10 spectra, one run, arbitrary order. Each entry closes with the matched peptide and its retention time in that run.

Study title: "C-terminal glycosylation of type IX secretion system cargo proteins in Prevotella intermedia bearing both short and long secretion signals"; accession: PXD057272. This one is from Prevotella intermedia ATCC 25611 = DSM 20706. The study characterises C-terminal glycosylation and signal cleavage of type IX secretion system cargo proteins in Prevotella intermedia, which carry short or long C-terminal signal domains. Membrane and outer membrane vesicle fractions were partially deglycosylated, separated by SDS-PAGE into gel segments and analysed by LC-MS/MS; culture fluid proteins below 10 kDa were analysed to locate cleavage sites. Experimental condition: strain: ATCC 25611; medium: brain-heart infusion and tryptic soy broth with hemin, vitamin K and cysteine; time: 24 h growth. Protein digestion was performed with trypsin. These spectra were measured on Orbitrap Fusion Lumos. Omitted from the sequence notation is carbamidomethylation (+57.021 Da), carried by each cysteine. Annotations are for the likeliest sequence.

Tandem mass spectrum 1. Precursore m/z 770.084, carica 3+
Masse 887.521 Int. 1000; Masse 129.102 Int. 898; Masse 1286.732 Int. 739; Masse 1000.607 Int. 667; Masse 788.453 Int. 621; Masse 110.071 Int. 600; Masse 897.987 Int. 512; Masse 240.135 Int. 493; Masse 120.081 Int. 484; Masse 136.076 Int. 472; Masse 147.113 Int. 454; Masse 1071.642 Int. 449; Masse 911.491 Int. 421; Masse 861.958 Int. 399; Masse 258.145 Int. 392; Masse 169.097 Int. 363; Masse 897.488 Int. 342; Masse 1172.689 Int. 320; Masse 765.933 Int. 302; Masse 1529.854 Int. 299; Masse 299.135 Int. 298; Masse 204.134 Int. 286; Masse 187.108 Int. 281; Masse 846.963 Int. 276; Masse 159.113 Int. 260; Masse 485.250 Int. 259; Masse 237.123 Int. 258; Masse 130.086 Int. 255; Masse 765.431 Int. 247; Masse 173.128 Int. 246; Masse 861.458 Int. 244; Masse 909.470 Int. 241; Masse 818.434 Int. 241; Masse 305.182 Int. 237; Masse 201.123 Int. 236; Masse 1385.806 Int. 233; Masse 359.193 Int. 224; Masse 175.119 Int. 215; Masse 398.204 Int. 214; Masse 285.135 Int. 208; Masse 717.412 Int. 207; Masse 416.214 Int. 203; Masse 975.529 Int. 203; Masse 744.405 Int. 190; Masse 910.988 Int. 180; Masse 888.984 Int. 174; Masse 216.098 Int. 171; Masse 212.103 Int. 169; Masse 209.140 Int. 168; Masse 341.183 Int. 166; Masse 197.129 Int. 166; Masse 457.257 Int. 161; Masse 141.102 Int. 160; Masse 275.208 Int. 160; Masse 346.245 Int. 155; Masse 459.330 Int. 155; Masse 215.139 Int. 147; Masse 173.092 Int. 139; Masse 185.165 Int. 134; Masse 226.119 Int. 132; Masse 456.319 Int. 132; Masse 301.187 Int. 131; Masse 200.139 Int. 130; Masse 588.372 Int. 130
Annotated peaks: y(8) at 887.521 | y(1)-H2O at 129.102 | y(12) at 1286.732 | y(9) at 1000.607 | y(7) at 788.453 | y(17)++ isotope at 897.987 | b(3)-H2O at 240.135 | imm. Y at 136.076 | y(1) at 147.113 | y(10) at 1071.642 | b(3) at 258.145 | b(2)-H2O at 169.097 | y(17)++ at 897.488 | y(11) at 1172.689 | y(15)++ isotope at 765.933 | y(15) at 1529.854 | b(2) at 187.108 | y(16)++ at 846.963 | a(2) at 159.113 | y(1)-NH3 at 130.086 | y(15)++ at 765.431 | int VT-CO at 173.128 | int VT at 201.123 | y(13) at 1385.806 | b(4) at 359.193 | b(5)-H2O at 398.204 | y(6) at 717.412 | b(5) at 416.214 | y(19)++ at 975.529 | int NT at 216.098 | b(4)-H2O at 341.183 | y(2) at 275.208 | y(3) at 346.245 | y(4) at 459.330 | int AT at 173.092 | int AK at 200.139 | y(5) at 588.372
Peptide call: VSATGVTYGSVNTAIVAEELAKK, probability 99%
Eluted at 42.0 min

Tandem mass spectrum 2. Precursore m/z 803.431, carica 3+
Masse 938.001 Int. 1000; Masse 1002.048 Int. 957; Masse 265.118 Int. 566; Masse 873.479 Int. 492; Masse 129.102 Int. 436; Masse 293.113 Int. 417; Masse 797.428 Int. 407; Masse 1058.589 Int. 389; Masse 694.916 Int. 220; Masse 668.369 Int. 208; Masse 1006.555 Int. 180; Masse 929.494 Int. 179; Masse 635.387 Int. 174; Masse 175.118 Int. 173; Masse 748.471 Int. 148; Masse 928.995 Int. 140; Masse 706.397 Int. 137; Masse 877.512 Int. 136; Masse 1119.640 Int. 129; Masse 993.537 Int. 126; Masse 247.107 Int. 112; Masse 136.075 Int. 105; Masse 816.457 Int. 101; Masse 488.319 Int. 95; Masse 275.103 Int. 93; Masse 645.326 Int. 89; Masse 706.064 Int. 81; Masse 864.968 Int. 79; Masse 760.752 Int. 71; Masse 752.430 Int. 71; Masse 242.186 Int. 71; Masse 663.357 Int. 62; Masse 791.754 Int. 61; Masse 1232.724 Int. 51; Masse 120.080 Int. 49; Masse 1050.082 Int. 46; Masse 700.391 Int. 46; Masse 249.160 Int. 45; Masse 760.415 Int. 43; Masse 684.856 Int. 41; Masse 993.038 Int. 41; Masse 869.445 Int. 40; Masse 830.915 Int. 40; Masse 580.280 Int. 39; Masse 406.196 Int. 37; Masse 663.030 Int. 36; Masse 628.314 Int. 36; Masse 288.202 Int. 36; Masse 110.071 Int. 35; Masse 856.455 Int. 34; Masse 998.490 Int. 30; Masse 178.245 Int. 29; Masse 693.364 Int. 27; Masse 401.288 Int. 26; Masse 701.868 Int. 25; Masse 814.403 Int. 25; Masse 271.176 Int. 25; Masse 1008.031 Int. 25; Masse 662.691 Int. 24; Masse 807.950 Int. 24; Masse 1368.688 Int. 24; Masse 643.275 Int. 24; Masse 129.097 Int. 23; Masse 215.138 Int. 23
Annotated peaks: y(15)++ at 938.001 | y(16)++ at 1002.048 | a(2) at 265.118 | y(14)++ at 873.479 | b(2) at 293.113 | precursor-H2O+++ at 797.428 | y(17)++ at 1058.589 | y(11)++ at 694.916 | y(16)+++ at 668.369 | y(8) at 1006.555 | y(15)-NH3++ at 929.494 | y(5) at 635.387 | y(1) at 175.118 | y(6) at 748.471 | y(15)-H2O++ at 928.995 | y(17)+++ isotope at 706.397 | y(7) at 877.512 | y(9) at 1119.640 | y(16)-NH3++ at 993.537 | imm. Y at 136.075 | y(13)++ at 816.457 | y(4) at 488.319 | b(2)-H2O at 275.103 | b(10)++ at 645.326 | y(17)+++ at 706.064 | y(14)-NH3++ at 864.968 | y(18)+++ isotope at 760.752 | y(12)++ at 752.430 | int IK at 242.186 | y(10) at 1232.724 | imm. F at 120.080 | y(17)-NH3++ at 1050.082 | y(18)+++ at 760.415 | y(16)-H2O++ at 993.038 | b(13)++ at 830.915 | b(3) at 406.196 | y(2) at 288.202 | y(3) at 401.288 | b(11)++ at 701.868 | y(2)-NH3 at 271.176 | y(13)-NH3++ at 807.950
Peptide call: EYIKENQDRILEELFSLIR, probability 99%
Eluted at 56.5 min

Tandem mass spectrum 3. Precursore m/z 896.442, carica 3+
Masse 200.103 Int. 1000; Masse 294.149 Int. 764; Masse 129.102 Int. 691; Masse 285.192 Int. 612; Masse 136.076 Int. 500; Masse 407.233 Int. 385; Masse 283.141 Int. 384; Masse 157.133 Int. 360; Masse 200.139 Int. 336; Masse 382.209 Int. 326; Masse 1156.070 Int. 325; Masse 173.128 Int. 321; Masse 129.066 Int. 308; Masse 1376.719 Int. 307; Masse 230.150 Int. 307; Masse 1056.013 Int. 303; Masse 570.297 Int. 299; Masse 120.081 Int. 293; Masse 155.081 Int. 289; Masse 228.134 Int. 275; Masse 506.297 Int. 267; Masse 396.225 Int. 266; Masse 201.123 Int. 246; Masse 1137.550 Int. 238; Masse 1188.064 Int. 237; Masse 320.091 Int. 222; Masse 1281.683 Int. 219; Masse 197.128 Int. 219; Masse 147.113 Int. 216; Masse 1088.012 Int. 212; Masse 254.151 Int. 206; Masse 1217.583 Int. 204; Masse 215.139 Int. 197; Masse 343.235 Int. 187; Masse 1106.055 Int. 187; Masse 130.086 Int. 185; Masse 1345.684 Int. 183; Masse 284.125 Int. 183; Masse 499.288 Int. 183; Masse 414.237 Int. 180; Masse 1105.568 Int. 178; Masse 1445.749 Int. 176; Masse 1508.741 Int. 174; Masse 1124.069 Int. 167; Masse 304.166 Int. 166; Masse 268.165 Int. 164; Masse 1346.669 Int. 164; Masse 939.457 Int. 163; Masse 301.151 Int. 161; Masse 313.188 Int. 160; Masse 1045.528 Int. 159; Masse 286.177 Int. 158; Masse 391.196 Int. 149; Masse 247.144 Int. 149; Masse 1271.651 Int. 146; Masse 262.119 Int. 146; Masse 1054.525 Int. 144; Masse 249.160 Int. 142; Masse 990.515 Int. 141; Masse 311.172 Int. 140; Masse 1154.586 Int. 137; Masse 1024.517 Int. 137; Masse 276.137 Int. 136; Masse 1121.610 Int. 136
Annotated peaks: b(3) at 200.103 | y(2) at 294.149 | y(1)-H2O at 129.102 | a(4) at 285.192 | imm. Y at 136.076 | y(3) at 407.233 | y(19)-CH4SO++ at 1156.070 | b(2) at 129.066 | y(2)-CH4SO at 230.150 | y(17)-CH4SO++ at 1056.013 | y(4) at 570.297 | imm. F at 120.081 | y(4)-CH4SO at 506.297 | b(5)-H2O at 396.225 | y(18)++ at 1137.550 | y(19)++ at 1188.064 | int GDM[Oxidation] at 320.091 | y(10)-CH4SO at 1281.683 | y(1) at 147.113 | y(17)++ at 1088.012 | y(9) at 1217.583 | y(3)-CH4SO at 343.235 | y(1)-NH3 at 130.086 | y(10) at 1345.684 | b(5) at 414.237 | y(11) at 1508.741 | int AIT-H2O at 268.165 | b(4) at 313.188 | int AIT at 286.177 | y(8) at 1054.525 | y(2)-H2O at 276.137
Peptide call: AGAITVGDM[Oxidation]FSLYKYENQLYIM[Oxidation]K, probability 99%
Eluted at 46.3 min

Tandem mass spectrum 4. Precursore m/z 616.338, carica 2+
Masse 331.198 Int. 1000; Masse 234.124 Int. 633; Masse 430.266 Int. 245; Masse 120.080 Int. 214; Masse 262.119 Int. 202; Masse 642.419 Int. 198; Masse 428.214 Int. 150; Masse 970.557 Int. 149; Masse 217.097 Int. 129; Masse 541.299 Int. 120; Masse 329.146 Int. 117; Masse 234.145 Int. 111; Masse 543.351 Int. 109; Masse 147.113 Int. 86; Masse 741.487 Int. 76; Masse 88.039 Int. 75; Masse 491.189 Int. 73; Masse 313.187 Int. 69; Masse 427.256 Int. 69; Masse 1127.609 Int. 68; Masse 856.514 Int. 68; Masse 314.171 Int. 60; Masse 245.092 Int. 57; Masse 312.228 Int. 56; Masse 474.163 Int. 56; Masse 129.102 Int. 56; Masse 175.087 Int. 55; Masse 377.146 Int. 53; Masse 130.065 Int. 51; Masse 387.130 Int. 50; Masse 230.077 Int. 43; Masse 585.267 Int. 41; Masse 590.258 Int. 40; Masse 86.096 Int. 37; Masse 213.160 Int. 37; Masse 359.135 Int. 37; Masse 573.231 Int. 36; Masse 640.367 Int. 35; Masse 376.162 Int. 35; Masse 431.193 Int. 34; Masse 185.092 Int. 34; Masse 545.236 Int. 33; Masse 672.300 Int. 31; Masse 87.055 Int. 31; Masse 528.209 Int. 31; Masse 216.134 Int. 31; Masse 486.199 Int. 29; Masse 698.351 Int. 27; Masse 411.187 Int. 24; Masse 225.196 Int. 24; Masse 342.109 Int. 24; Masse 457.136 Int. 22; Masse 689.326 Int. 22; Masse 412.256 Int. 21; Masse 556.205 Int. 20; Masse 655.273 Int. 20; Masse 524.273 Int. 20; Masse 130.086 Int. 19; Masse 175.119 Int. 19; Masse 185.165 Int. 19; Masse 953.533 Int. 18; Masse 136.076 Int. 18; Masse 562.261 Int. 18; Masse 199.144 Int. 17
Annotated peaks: y(3) at 331.198 | a(2) at 234.124 | y(4) at 430.266 | imm. F at 120.080 | b(2) at 262.119 | y(6) at 642.419 | int NDVV at 428.214 | y(9) at 970.557 | int NDV at 329.146 | y(2) at 234.145 | y(5) at 543.351 | y(1) at 147.113 | y(7) at 741.487 | imm. D at 88.039 | b(4) at 491.189 | y(3)-H2O at 313.187 | int DVVI at 427.256 | y(8) at 856.514 | y(3)-NH3 at 314.171 | b(2)-NH3 at 245.092 | int VVI at 312.228 | b(4)-NH3 at 474.163 | y(1)-H2O at 129.102 | int FND at 377.146 | int ND at 230.077 | b(5) at 590.258 | imm. L/I at 86.096 | int VI at 213.160 | b(3)-NH3 at 359.135 | b(5)-NH3 at 573.231 | b(3) at 376.162 | int PS at 185.092 | b(6)-NH3 at 672.300 | a(1) at 87.055 | y(2)-H2O at 216.134 | b(6) at 689.326 | y(4)-H2O at 412.256 | y(1)-NH3 at 130.086 | int VI-CO at 185.165 | y(9)-NH3 at 953.533 | a(5) at 562.261 | int VV at 199.144
Peptide call: NFNDVVIVPSK, probability 99%
Eluted at 37.9 min

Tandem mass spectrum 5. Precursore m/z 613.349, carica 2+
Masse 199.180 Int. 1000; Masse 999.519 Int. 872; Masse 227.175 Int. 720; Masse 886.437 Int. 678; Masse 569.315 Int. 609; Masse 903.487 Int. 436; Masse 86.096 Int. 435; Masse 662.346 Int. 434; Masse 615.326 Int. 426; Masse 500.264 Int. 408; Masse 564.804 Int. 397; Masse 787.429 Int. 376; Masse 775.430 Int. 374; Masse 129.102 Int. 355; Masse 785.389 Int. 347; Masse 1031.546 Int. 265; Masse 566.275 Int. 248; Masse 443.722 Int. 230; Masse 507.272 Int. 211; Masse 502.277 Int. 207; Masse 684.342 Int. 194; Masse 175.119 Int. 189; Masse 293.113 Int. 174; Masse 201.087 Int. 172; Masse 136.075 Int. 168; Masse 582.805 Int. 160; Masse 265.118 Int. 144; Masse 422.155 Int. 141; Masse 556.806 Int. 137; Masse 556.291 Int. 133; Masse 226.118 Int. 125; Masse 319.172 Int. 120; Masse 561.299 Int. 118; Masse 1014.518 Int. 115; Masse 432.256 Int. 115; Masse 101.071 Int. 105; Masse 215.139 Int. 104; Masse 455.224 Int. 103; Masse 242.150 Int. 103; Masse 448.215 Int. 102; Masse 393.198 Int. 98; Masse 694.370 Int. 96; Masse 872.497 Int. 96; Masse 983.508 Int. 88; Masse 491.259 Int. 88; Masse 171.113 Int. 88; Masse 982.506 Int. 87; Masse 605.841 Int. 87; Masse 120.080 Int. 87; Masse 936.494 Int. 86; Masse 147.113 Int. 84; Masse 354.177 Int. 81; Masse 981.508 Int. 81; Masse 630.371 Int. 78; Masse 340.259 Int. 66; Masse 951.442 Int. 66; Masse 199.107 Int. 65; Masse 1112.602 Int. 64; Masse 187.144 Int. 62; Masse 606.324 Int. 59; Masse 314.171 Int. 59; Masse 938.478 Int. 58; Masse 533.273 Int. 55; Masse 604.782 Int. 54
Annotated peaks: a(2) at 199.180 | y(9) at 999.519 | b(2) at 227.175 | y(8) at 886.437 | y(5) at 569.315 | imm. L/I at 86.096 | y(9)++ at 500.264 | y(7) at 785.389 | y(8)++ at 443.722 | y(6) at 684.342 | y(1) at 175.119 | y(10)++ at 556.806 | y(4) at 432.256 | int LT at 215.139 | y(7)++ at 393.198 | y(9)-H2O 2nd isotope at 983.508 | y(9)-H2O++ at 491.259 | y(9)-H2O isotope at 982.506 | y(9)-H2O at 981.508 | b(3) at 340.259 | y(10) at 1112.602 | int LT-CO at 187.144
Peptide call: IILTTDHGSIR, probability 99%
Eluted at 27.3 min

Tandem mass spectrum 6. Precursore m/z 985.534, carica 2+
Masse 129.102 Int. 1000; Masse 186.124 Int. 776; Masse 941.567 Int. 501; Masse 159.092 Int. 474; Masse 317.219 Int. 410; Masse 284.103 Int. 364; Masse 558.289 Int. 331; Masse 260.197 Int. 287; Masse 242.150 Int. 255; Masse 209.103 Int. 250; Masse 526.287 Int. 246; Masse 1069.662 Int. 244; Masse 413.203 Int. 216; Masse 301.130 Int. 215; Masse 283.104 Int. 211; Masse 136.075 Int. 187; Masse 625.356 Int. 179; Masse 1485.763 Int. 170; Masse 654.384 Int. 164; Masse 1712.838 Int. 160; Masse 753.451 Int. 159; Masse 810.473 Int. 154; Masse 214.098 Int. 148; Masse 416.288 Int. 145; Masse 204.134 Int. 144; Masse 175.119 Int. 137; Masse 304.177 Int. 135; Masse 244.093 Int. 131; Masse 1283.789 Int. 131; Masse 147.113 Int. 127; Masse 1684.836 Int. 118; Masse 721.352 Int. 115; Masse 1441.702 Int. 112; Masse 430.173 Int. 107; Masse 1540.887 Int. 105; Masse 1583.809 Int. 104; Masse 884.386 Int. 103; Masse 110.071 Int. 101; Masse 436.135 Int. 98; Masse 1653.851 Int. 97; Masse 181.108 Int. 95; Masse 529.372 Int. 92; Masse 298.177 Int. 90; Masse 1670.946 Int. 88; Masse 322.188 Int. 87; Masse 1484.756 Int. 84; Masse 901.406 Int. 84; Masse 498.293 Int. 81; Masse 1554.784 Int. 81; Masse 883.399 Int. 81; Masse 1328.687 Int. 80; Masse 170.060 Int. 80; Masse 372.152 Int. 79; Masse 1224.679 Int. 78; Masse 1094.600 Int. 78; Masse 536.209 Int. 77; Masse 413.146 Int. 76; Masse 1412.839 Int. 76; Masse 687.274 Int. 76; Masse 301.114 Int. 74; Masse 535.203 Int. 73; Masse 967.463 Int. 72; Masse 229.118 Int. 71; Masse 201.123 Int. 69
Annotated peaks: y(9) at 941.567 | imm. W at 159.092 | y(3) at 317.219 | b(2)-NH3 at 284.103 | y(2) at 260.197 | int PSIDL at 526.287 | y(10) at 1069.662 | int PSID at 413.203 | b(2) at 301.130 | int NEG-H2O at 283.104 | int PSIDLV at 625.356 | y(4) at 416.288 | y(12) at 1283.789 | b(13)++ at 721.352 | b(13) at 1441.702 | b(3) at 430.173 | y(15) at 1540.887 | b(8)-NH3 at 884.386 | b(15) at 1653.851 | y(5) at 529.372 | int PSI at 298.177 | b(8) at 901.406 | b(14) at 1554.784 | b(8)-H2O at 883.399 | int NEGA at 372.152 | b(3)-NH3 at 413.146 | y(13) at 1412.839 | b(6) at 687.274 | int NEG at 301.114
Peptide call: WNEGAETLKPSIDLVGKI, probability 99%
Eluted at 44.4 min

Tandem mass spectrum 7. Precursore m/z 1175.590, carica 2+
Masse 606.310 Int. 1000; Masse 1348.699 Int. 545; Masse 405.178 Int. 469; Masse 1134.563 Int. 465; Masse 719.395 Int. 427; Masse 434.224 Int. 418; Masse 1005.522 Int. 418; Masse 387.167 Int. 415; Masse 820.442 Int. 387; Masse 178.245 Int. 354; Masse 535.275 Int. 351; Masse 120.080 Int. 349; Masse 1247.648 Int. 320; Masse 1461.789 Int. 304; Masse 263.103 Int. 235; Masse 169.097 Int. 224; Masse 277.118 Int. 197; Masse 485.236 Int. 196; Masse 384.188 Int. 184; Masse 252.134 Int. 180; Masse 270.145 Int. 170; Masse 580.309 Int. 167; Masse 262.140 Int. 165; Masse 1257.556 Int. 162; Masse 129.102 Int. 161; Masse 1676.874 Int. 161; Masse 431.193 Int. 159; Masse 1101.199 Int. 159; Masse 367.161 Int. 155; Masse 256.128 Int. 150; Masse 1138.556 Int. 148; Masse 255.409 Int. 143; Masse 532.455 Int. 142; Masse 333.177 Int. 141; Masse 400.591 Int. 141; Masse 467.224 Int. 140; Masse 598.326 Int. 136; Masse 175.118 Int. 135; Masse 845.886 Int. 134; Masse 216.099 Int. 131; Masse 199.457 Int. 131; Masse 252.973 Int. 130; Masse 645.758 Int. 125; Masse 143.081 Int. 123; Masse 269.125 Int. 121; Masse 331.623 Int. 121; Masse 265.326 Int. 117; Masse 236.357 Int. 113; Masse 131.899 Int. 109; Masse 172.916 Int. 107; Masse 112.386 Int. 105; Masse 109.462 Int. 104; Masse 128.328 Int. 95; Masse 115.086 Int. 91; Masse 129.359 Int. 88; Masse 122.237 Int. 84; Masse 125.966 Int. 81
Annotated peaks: y(6) at 606.310 | y(13) at 1348.699 | b(4) at 405.178 | y(11) at 1134.563 | y(7) at 719.395 | y(4) at 434.224 | y(10) at 1005.522 | b(4)-H2O at 387.167 | y(8) at 820.442 | y(5) at 535.275 | imm. F at 120.080 | y(12) at 1247.648 | y(14) at 1461.789 | int FD at 263.103 | int PA at 169.097 | int PATNT at 485.236 | int PATN at 384.188 | int PAT-H2O at 252.134 | int PAT at 270.145 | y(2) at 262.140 | y(1)-H2O at 129.102 | y(16) at 1676.874 | int AFDP at 431.193 | y(3) at 333.177 | int TN at 216.099 | b(2) at 143.081 | a(2) at 115.086
Peptide call: AAFDPATNTLTLENATIATTADK, probability 99%
Eluted at 47.0 min

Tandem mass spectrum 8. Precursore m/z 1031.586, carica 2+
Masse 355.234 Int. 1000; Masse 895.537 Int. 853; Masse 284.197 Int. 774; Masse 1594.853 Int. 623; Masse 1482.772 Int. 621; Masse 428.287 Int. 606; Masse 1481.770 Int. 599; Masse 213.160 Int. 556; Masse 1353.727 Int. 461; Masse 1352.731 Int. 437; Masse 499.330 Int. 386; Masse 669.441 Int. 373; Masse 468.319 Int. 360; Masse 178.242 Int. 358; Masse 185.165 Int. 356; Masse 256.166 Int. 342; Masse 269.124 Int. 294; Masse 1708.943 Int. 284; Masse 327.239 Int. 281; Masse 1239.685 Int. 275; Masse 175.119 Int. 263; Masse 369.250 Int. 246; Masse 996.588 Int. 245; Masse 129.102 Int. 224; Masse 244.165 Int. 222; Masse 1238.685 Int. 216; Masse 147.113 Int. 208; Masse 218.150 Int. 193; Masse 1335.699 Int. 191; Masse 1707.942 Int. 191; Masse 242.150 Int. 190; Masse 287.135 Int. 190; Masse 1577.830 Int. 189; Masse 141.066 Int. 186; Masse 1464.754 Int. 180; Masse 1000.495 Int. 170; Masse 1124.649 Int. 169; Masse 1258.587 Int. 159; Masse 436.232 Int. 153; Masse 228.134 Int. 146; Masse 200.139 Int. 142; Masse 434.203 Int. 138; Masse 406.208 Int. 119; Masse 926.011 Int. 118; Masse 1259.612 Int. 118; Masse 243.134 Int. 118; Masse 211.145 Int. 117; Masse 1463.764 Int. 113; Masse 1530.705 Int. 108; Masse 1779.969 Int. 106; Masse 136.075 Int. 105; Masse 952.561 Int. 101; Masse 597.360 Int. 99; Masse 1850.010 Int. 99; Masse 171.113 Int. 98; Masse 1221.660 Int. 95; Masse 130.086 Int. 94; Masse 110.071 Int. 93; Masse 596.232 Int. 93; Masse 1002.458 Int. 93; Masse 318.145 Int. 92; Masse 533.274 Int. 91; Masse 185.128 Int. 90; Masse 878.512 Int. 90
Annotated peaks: b(4) at 355.234 | y(8) at 895.537 | b(3) at 284.197 | y(14) at 1594.853 | y(13) isotope at 1482.772 | y(13) at 1481.770 | b(2) at 213.160 | y(12) isotope at 1353.727 | y(12) at 1352.731 | y(6) at 669.441 | b(5) at 468.319 | a(2) at 185.165 | int AAI at 256.166 | y(15) isotope at 1708.943 | a(4) at 327.239 | y(11) isotope at 1239.685 | int AAIL at 369.250 | y(9) at 996.588 | y(1)-H2O at 129.102 | y(2) at 244.165 | y(11) at 1238.685 | y(1) at 147.113 | y(12)-NH3 at 1335.699 | y(15) at 1707.942 | int VAA at 242.150 | y(14)-NH3 at 1577.830 | y(13)-NH3 at 1464.754 | y(10) at 1124.649 | int LE at 243.134 | y(13)-H2O at 1463.764 | y(17) at 1850.010 | int VA at 171.113 | y(11)-NH3 at 1221.660 | y(1)-NH3 at 130.086 | int AI at 185.128 | y(8)-NH3 at 878.512
Peptide call: IVAAILENNQTPEGIRVPK, probability 99%
Eluted at 38.6 min

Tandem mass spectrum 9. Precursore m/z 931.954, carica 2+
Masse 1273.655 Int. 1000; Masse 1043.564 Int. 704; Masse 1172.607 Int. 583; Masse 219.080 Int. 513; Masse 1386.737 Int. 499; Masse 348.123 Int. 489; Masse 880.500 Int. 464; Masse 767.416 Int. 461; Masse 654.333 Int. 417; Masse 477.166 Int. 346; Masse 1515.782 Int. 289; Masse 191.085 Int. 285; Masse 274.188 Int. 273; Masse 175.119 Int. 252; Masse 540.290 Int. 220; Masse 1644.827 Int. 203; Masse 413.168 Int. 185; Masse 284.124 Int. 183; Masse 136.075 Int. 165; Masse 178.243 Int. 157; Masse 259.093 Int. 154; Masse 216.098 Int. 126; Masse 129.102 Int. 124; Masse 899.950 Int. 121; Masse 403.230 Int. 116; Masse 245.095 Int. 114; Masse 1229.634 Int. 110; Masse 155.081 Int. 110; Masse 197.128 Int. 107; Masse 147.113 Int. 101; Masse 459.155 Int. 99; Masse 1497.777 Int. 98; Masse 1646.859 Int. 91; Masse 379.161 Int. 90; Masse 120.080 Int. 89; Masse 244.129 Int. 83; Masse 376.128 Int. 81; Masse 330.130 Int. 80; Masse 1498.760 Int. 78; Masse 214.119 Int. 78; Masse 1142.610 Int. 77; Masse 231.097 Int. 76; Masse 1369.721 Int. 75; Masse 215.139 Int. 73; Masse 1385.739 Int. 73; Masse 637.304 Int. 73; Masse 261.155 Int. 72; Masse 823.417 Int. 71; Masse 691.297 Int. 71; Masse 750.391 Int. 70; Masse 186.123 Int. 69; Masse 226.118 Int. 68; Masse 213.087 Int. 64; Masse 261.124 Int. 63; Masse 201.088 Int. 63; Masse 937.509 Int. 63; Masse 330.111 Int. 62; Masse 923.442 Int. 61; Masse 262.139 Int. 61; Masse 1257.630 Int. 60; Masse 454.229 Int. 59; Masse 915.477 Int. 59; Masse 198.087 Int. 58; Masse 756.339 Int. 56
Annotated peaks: y(10) at 1273.655 | y(8) at 1043.564 | y(9) at 1172.607 | b(2) at 219.080 | y(11) at 1386.737 | b(3) at 348.123 | y(7) at 880.500 | y(6) at 767.416 | y(5) at 654.333 | b(4) at 477.166 | y(12) at 1515.782 | a(2) at 191.085 | y(2) at 274.188 | y(1) at 175.119 | y(4) at 540.290 | y(13) at 1644.827 | b(4)-CH4SO at 413.168 | b(3)-CH4SO at 284.124 | imm. Y at 136.075 | int EE at 259.093 | precursor-CH4SO++ at 899.950 | y(3) at 403.230 | b(2)-CH4SO at 155.081 | int LT-H2O at 197.128 | b(4)-H2O at 459.155 | y(12)-H2O at 1497.777 | int AEE at 330.130 | y(12)-NH3 at 1498.760 | int TE at 231.097 | y(11)-NH3 at 1369.721 | int LT at 215.139 | y(5)-NH3 at 637.304 | b(6) at 691.297 | y(6)-NH3 at 750.391 | int TE-H2O at 213.087 | int AE at 201.088 | b(3)-H2O at 330.111 | precursor-NH3++ at 923.442 | b(7)-CH4SO at 756.339
Peptide call: M[Oxidation]AEELTEYLLNHEVR, probability 99%
Eluted at 41.6 min

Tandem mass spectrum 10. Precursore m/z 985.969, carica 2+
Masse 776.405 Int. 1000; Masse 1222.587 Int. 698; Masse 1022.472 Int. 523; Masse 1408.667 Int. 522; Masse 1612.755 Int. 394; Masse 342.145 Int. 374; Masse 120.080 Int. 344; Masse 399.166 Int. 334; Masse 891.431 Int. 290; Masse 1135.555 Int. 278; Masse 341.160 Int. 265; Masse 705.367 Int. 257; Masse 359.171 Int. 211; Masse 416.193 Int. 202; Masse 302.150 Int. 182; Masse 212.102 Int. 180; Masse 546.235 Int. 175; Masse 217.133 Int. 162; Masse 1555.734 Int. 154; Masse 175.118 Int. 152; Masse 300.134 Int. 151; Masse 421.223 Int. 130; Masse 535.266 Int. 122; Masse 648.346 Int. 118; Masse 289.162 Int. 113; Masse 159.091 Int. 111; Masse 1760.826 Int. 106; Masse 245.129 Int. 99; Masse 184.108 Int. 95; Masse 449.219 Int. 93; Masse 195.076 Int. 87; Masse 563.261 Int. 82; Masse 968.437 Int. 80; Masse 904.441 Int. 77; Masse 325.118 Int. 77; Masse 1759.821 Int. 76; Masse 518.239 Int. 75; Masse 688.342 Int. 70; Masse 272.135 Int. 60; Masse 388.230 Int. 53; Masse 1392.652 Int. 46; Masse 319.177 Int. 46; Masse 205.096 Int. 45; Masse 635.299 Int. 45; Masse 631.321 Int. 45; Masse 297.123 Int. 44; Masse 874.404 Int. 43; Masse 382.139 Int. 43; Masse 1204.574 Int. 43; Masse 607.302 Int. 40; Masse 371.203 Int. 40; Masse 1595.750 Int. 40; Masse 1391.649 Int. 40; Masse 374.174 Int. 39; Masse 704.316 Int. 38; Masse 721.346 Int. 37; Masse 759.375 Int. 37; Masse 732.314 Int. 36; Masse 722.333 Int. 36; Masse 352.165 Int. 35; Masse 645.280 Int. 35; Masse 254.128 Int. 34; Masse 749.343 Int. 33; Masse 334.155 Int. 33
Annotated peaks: y(7) at 776.405 | y(11) at 1222.587 | y(9) at 1022.472 | y(12) at 1408.667 | y(14) at 1612.755 | b(3)-NH3 at 342.145 | imm. F at 120.080 | b(4)-NH3 at 399.166 | y(8) at 891.431 | y(10) at 1135.555 | b(3)-H2O at 341.160 | y(6) at 705.367 | b(3) at 359.171 | b(4) at 416.193 | int PFG at 302.150 | b(2) at 212.102 | b(5)-NH3 at 546.235 | int PF-CO at 217.133 | y(13) at 1555.734 | y(1) at 175.118 | a(5) at 535.266 | y(5) at 648.346 | y(2) at 289.162 | imm. W at 159.091 | y(15) isotope at 1760.826 | int PF at 245.129 | a(2) at 184.108 | int PFGF at 449.219 | b(2)-NH3 at 195.076 | b(5) at 563.261 | y(15) at 1759.821 | int WSIM at 518.239 | y(6)-NH3 at 688.342 | y(2)-NH3 at 272.135 | y(3) at 388.230 | y(12)-NH3 isotope at 1392.652 | int FG at 205.096 | int PFGFW at 635.299 | y(5)-NH3 at 631.321 | y(8)-NH3 at 874.404 | y(11)-H2O at 1204.574 | y(3)-NH3 at 371.203 | y(12)-NH3 at 1391.649 | a(6) at 721.346 | y(7)-NH3 at 759.375 | b(6)-NH3 at 732.314 | int PFGFWS at 722.333 | int FGF at 352.165 | b(6) at 749.343 | int FW at 334.155
Peptide call: NPFGFWSIMDAGPYVNR, probability 90%
Eluted at 56.3 min